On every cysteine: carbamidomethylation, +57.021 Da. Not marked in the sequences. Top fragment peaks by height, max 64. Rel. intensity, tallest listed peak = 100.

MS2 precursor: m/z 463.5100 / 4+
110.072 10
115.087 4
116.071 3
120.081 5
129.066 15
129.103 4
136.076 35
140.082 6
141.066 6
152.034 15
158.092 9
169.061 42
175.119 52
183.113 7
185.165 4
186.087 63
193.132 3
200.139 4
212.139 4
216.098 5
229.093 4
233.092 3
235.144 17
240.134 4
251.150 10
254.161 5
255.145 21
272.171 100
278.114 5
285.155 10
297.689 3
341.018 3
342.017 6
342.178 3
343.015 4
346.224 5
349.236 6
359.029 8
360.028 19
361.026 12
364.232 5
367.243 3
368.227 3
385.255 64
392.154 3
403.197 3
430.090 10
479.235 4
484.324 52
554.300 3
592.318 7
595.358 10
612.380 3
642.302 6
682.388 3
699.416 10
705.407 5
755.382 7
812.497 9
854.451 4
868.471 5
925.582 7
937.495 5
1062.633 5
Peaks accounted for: 110.07 = imm. H, 136.08 = imm. Y, 158.09 = a2, 169.06 = b2-17, 175.12 = y1, 186.09 = b2, 193.13 = y3^2, 216.10 = int SQ, 229.09 = int NN, 251.15 = int LH, 254.16 = y2-18, 255.15 = y2-17, 272.17 = y2, 278.11 = int YN, 285.16 = b3, 342.18 = int NNL, 364.23 = int LHL, 367.24 = y3-18, 368.23 = y3-17, 385.26 = y3, 392.15 = int YNN, 479.24 = int NNLH, 484.32 = y4, 595.36 = y5-17, 612.38 = y5, 682.39 = y6-17, 699.42 = y6, 812.50 = y7, 925.58 = y8, 1062.63 = y9
Proposed peptide: GQVYNNLHLLSQVLPR 99%
Error: -2.9 ppm
Backbone bonds with an ion: 11 of 15
From protein: Alpha-N-acetylgalactosaminide alpha-2,6-sialyltransferase 5 (ST6GALNAC5, Q9BVH7)
Position in protein: 183-198
Taxon: Homo sapiens
Neutral mass: 1850.011 Da
Order not fixed by the main ion series: G1-Q2, Y4-L7

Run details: Origin (species): Homo sapiens. Proteins were subjected to digestion with trypsin. Fragmentation mode: HCD.